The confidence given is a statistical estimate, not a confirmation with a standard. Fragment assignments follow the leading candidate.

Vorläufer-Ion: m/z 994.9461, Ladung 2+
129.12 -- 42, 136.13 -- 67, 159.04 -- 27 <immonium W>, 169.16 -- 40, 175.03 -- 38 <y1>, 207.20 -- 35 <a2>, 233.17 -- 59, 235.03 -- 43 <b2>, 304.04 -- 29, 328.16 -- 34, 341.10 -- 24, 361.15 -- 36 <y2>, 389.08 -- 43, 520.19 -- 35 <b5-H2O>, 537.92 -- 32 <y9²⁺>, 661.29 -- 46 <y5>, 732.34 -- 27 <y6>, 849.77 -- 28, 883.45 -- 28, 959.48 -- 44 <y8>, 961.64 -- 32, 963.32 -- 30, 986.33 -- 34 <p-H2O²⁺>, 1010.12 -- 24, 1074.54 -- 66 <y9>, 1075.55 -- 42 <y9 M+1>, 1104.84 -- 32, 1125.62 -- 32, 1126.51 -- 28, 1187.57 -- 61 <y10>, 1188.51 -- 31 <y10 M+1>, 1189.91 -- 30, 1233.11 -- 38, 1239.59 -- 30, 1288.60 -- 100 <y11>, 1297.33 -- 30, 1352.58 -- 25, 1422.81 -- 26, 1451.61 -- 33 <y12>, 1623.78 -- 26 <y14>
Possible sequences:
- YAMGDYTLDNLANGEWR (secure)
PTMs: none
Formula: C87H125N23O29S
Error: +2.1 ppm
Bond coverage: 11 of 16

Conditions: Proteins were digested with trypsin. Spectra were recorded on Orbitrap Fusion using HCD fragmentation. Fragments were measured at unit resolution, so match them within 0.5 m/z.